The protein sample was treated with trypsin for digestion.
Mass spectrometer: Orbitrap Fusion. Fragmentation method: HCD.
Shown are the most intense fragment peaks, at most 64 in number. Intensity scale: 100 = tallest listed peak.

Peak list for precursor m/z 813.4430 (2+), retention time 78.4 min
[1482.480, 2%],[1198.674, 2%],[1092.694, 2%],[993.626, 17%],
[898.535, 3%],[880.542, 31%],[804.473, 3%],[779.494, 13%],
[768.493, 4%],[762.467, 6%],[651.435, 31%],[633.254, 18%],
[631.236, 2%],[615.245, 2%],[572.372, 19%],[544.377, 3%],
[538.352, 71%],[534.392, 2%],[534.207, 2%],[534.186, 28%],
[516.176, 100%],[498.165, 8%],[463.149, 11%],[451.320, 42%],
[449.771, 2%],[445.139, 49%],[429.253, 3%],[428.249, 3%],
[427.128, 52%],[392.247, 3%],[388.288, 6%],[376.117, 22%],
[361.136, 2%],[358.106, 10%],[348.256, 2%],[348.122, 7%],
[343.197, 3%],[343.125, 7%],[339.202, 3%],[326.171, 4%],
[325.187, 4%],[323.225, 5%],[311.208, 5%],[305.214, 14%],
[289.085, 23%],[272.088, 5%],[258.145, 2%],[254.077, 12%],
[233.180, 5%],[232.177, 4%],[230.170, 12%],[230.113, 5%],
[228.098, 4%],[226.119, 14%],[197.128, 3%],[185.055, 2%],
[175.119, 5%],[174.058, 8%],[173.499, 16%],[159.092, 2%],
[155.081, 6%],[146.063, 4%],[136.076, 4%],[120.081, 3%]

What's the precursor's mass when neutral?
That works out to 1624.871 Da: (m/z − 1.00728) × 2.

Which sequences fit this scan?
[+42.0106]-MDSSAVITQISK[+304.2071] [99%]

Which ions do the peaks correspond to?
451.320: y1; 538.352: y2; 651.435: y3; 779.494: y4; 880.542: y5; 993.626: y6; 1092.694: y7; 174.058: b1; 289.085: b2; 376.117: b3; 463.149: b4; 534.186: b5; 633.254: b6; 762.467: y4-NH3; 358.106: b3-H2O; 445.139: b4-H2O; 516.176: b5-H2O; 615.245: b6-H2O; 146.063: a1; 348.122: a3; 230.113: int TQ; 258.145: int SAV; 325.187: int ITQ-H2O; 343.197: int ITQ; 361.136: int DSSA; 305.214: cleaved tag

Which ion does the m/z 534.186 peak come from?
m/z 534.186 represents b5, namely the first 5 residues (MDSSA), charge 1+.

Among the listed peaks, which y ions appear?
y1, y2, y3, y4, y5, y6 and y7.

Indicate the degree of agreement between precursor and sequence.
Against the calculated m/z of 813.4406, the error is +2.9 ppm.